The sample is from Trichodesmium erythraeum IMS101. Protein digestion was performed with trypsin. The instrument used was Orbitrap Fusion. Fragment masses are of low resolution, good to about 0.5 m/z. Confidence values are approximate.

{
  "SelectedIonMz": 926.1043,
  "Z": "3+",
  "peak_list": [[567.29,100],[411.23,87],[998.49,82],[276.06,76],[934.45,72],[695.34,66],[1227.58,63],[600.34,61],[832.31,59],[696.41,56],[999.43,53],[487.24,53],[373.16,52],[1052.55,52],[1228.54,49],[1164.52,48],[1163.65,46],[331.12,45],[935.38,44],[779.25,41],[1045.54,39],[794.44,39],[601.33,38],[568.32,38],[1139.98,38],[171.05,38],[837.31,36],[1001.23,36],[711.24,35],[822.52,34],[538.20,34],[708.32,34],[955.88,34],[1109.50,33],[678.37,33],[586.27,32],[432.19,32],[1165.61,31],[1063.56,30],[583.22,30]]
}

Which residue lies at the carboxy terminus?
K = lysine.

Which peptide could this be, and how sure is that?
GLC(+57.02)DFDEPFQNLLTQGM(+15.99)VQGVTYK
Assignment confidence: high

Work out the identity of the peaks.
b2 171.05; b3 331.12; y3 411.23; y5 567.29; y5 13C 568.32; y6 695.34; b6 708.32; y7 794.44; b7 837.31; b8 934.45; b8 13C 935.38; y9 998.49; y9 13C 999.43; y11 1227.58; y11 13C 1228.54

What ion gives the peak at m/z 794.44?
m/z 794.44: y7, the last 7 residues (VQGVTYK), charge 1+.

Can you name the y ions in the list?
y3, y5, y6, y7, y9 and y11.

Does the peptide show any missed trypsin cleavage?
Missed sites: 0.